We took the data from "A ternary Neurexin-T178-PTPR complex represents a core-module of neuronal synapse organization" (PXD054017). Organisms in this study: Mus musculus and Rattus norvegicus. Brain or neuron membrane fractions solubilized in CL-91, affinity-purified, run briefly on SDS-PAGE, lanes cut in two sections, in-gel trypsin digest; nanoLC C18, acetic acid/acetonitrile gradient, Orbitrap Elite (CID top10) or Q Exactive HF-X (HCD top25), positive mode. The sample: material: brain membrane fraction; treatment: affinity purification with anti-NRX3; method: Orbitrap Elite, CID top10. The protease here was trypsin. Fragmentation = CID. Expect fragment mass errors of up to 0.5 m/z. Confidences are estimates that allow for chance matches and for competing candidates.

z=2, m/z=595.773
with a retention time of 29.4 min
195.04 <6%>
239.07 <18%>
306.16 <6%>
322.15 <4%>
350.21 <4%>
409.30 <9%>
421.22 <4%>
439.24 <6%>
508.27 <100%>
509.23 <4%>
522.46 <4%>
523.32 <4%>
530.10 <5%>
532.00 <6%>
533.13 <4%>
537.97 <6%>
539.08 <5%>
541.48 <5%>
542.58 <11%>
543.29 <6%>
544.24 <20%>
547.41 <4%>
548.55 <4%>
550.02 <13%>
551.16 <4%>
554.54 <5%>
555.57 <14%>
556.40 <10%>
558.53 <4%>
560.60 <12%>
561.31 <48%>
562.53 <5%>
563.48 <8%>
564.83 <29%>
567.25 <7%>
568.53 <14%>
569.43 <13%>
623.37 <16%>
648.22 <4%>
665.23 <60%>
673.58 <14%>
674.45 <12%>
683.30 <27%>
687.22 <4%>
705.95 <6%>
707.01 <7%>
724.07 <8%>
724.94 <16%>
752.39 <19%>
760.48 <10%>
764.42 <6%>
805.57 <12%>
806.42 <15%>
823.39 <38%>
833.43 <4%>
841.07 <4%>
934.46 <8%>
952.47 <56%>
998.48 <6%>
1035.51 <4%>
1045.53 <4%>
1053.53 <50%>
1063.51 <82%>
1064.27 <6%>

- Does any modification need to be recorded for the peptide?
  Negative.

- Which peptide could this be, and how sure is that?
  - HTEAEDVSFR - 0.99

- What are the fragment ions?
  y4+ (508.27); b6-H2O+ (665.23); y8+ (952.47); y9+ (1053.53); y7+ (823.39); b6+ (683.30); y6+ (752.39); b2+ (239.07); y5+ (623.37); y7-NH3+ (806.42); y3+ (409.30); y8-H2O+ (934.46); b7-H2O+ (764.42); b4+ (439.24); b9-H2O+ (998.48); y2+ (322.15); b4-H2O+ (421.22); y4+ iso1 (509.23); b3-H2O+ (350.21); y9-H2O+ (1035.51)

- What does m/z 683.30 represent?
  At m/z 683.30: b6+, corresponding to the first 6 residues (HTEAED), charge 1+.

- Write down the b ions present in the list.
  b2, b4 and b6.

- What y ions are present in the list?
  y2, y3, y4, y5, y6, y7, y8 and y9.